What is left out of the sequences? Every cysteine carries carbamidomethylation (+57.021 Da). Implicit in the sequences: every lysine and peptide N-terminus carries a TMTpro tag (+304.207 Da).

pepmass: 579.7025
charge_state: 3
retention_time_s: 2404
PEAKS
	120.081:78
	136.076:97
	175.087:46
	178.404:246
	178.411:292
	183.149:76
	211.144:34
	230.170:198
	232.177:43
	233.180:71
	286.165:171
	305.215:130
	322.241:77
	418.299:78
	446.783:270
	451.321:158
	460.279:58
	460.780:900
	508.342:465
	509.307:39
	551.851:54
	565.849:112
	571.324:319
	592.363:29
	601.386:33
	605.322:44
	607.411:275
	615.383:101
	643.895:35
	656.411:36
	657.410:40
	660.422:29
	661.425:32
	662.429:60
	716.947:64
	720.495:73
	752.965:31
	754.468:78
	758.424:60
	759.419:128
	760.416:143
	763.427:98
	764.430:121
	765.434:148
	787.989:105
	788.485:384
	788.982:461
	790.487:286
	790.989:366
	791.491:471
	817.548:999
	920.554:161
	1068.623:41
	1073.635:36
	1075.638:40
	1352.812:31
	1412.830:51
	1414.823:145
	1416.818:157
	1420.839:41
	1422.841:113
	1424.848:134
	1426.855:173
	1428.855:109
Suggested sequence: ILYPEIPRK
How sure: fairly confident, 85%
Modified residues: only the fixed ones; Formula: C70[13C]14H139N15[15N]4O19; Share of listed intensity explained: 24%; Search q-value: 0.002; From protein: Bifunctional polynucleotide phosphatase/kinase (PNKP, Q96T60)
Fragment assignments: Imm-Y at 136.08, whole tag at 305.22, b1 at 418.30, y1 at 451.32, y2 at 607.41, b8++ at 643.90, b4 at 791.49, y4 at 817.55, b5 at 920.55

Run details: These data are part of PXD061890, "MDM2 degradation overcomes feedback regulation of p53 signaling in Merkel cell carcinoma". Sample organism: Homo sapiens. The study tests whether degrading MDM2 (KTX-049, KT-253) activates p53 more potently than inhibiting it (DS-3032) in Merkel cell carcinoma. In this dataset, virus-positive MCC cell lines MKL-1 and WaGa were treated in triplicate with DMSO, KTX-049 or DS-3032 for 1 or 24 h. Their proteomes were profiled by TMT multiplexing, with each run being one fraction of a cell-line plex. Cells lysed in 8 M urea/EPPS, reduced (TCEP), alkylated (iodoacetamide), methanol-chloroform precipitated, trypsin digested, TMT labelled and fractionated; analysed on Orbitrap Fusion Lumos. Digestion was done with trypsin. Note that the data were acquired on Orbitrap Fusion Lumos with HCD fragmentation.